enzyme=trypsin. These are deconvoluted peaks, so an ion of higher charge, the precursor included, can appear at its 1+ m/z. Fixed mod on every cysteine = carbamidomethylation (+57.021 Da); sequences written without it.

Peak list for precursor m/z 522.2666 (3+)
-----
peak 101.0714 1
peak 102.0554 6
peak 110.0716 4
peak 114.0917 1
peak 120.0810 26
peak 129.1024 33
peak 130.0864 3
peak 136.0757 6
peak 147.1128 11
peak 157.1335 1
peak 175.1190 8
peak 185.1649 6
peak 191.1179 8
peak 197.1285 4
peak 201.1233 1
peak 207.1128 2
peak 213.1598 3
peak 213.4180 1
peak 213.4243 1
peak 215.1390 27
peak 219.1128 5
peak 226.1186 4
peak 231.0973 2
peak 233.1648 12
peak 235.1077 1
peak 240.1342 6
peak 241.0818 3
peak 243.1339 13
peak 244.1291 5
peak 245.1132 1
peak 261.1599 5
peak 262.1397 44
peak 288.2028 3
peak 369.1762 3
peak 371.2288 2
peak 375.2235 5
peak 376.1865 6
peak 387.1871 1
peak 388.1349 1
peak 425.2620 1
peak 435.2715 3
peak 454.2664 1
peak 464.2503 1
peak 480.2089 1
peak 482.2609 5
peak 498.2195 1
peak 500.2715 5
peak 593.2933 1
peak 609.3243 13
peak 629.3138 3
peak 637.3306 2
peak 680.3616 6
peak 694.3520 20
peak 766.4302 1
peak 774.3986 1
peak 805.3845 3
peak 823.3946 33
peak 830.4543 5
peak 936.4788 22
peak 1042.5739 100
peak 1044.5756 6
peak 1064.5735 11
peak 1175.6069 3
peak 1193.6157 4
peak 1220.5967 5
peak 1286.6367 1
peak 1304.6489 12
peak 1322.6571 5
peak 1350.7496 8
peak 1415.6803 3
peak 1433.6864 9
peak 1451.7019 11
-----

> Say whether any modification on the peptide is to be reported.
No, none.

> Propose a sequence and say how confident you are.
LEEEKIEGDSFIR
Probability: 99%

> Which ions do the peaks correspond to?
{"Imm-E": 102.0554, "Imm-F": 120.0810, "y1": 175.1190, "a2": 215.1390, "b2": 243.1339, "y2": 288.2028, "internal EEK-H2O": 369.1762, "internal EKI": 371.2288, "internal EEK": 387.1871, "internal EEE": 388.1349, "y3": 435.2715, "internal EEKI": 500.2715, "b5": 629.3138, "y5": 637.3306, "y6": 694.3520, "y7-H2O": 805.3845, "y7": 823.3946, "y8": 936.4788, "y9": 1064.5735, "y10-H2O": 1175.6069, "y10": 1193.6157, "y11-H2O": 1304.6489, "y11": 1322.6571, "y12-H2O": 1433.6864, "y12": 1451.7019}

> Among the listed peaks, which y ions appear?
y1, y2, y3, y5, y6, y7, y8, y9, y10, y11 and y12.

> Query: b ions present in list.
b2 and b5.

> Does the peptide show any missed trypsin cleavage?
Count: 1. Location: after K5.